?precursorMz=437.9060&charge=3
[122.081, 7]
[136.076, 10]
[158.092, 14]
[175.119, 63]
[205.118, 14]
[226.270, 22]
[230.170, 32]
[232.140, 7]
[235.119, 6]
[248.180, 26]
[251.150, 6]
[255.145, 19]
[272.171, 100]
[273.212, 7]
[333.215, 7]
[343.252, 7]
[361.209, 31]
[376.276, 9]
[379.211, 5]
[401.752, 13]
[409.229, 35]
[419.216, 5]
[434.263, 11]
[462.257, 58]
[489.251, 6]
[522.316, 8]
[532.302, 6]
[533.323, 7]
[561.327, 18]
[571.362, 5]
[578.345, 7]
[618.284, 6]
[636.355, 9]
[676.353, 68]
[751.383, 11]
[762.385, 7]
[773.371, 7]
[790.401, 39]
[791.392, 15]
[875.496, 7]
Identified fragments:
272.171  y2
676.353  b4
175.119  y1
462.257  b2
790.401  b5
409.229  y3
230.170  cleaved tag
361.209  b1
255.145  y2-17
561.327  b3
158.092  y1-17
205.118  y3(2+)
751.383  y6
434.263  a2
636.355  y5
522.316  y4
333.215  a1
773.371  b5-17
251.150  int. LH
235.119  int. HP
Shortlist:
* (tmt)-MTVN(deam)NLHPR: firm, 98%
Theoretical neutral mass: 1310.6968 Da
Share of listed intensity explained: 75%
Bonds covered: 8 of 8
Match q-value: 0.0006
Species: Homo sapiens

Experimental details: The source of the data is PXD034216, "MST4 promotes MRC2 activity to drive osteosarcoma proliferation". The specimen is from Homo sapiens. Cell pellets lysed in SDT buffer, FASP trypsin digestion, TMT 6-plex labelling, high-pH reverse-phase fractionation, nanoLC C18 separation, Orbitrap data-dependent top10 HCD acquisition in positive mode. Sample conditions: strain: SaOS-2; material: osteosarcoma cells; tmt mix: MST4 overexpression and empty vector control, three replicates each. Proteins were subjected to digestion with trypsin. The mass spectrometer used was Orbitrap Fusion, with HCD as the fragmentation method.